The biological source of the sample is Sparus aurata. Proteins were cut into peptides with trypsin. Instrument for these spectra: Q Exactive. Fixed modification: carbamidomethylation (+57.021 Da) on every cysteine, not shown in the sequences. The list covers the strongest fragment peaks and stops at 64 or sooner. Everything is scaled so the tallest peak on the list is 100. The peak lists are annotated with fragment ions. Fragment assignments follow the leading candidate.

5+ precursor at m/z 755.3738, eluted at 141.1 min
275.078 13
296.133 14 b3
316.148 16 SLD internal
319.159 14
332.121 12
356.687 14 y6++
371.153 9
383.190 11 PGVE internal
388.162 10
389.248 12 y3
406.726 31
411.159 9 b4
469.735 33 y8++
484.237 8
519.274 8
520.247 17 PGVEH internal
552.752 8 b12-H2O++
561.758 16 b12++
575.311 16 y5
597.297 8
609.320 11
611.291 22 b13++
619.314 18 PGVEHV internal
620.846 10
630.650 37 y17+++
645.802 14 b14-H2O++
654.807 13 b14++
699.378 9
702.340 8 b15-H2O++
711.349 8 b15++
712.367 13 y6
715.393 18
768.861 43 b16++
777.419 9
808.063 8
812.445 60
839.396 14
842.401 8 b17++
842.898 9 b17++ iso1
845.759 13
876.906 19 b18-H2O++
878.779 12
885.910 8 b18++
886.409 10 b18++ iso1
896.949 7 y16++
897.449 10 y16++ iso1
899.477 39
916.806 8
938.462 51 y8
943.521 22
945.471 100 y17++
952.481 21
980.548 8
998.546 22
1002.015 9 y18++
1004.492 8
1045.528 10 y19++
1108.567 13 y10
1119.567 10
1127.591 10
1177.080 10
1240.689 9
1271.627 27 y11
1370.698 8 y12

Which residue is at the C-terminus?
Arginine (R)

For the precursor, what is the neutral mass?
The expression (m/z − 1.00728) × 5 evaluates to 3771.833 Da.

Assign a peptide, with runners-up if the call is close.
SHADSKPSGPSAVSLDFSLPGVEHVYGIPEHADTLR
ID confidence: 99%

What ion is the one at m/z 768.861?
m/z 768.861, ion b16++, the first 16 residues (SHADSKPSGPSAVSLD), charge 2+.

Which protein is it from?
Neutral alpha-glucosidase AB (GANAB, A0A671WPC5), residues 241 to 276.